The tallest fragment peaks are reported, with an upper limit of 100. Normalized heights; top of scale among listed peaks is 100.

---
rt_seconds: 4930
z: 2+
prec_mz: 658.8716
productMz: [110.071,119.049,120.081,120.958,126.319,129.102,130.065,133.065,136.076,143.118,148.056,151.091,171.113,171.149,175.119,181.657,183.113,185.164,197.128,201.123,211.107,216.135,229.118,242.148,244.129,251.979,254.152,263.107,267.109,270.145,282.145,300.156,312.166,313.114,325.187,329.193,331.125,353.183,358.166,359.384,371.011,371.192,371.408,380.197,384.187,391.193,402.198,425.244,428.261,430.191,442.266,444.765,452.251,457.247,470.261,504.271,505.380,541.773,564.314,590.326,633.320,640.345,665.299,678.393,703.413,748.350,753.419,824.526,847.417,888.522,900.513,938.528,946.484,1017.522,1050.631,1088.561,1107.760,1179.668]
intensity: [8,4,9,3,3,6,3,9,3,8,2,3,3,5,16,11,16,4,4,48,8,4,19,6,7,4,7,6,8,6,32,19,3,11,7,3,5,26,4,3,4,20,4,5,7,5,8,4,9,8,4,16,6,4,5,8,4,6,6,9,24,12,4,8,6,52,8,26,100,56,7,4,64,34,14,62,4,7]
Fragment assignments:
y1 +R	175.12
y3 +PG	329.19
y4 +V	428.26
y6 +PD	640.35
y7 +L	753.42
y10 +LAL	1050.63
y11 +E	1179.67
b2 +HE	267.11
b3 +L	380.20
b5 +AL	564.31
y3-NH3	312.17
y8-NH3++	425.24
imm(H)	110.07
First choice: HELALLPDVPGR
Confidence: high
Modified residues: none
Calculated mass: 1315.7248 Da
Precursor error: +2.9 ppm
Intensity explained: 10%
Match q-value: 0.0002
From protein: Nonaprenyl diphosphate synthase (grcC1, O06428)
Measured neutral mass: 1315.729 Da
Residues the ladder does not order: A4-L5, P7-D8, P10-G11
Further peaks fit a co-eluting peptide: EVAAVVDELTDR (2+), giving b2 229.12, b3 300.16, b4 371.19, y3 391.19, b5 470.26, y5 633.32, y6 748.35, y7 847.42, y8 946.48, y9 1017.52, y10 1088.56

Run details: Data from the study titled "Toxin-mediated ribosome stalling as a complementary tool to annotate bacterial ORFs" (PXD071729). Species: Mycobacterium tuberculosis H37Rv. Protease used: trypsin. The instrument used was Orbitrap Eclipse.